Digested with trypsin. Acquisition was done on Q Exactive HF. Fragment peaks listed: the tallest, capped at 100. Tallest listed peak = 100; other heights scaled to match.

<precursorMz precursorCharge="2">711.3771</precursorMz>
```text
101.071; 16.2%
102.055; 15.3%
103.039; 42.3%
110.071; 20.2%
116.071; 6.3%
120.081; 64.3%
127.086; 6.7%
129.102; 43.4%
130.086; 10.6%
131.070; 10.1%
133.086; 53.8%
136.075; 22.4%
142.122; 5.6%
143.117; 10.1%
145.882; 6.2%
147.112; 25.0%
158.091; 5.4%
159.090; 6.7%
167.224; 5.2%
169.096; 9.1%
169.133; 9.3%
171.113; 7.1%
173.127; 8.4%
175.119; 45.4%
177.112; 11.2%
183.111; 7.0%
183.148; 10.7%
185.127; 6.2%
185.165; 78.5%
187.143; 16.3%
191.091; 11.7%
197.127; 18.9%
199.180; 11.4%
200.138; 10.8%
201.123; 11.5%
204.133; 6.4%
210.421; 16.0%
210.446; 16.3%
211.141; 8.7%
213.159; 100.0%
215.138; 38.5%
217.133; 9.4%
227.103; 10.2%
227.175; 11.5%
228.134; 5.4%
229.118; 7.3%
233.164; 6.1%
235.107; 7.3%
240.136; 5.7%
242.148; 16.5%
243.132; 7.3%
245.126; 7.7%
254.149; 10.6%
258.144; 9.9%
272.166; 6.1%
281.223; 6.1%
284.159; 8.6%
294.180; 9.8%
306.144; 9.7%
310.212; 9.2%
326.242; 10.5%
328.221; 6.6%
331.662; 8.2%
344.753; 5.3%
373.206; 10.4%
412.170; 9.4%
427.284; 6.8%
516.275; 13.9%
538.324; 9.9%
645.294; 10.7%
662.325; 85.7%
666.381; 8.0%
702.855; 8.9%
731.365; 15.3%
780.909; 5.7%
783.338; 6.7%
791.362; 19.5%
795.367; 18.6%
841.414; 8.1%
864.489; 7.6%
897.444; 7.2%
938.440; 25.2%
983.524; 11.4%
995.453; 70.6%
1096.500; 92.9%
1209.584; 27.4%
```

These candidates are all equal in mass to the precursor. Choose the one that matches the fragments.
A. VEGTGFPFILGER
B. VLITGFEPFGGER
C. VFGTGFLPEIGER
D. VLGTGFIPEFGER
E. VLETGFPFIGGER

Answer B: VLITGFEPFGGER.

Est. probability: 99%
Assignments:
213.16  b2
1096.50  y10
662.33  y6
185.17  a2
995.45  y9
120.08  F immonium
175.12  y1
215.14  internal IT
1209.58  y11
938.44  y8
791.36  y7
197.13  internal IT-H2O
187.14  internal IT-CO
102.06  E immonium
227.18  internal LI
199.18  internal LI-CO
645.29  y6-NH3
326.24  b3
227.10  internal EP
306.14  internal TGF
217.13  internal PF-CO
310.21  internal LIT-H2O
702.86  precursor-NH3^2
331.66  y6^2
245.13  internal PF
427.28  b4
328.22  internal LIT
158.09  y1-NH3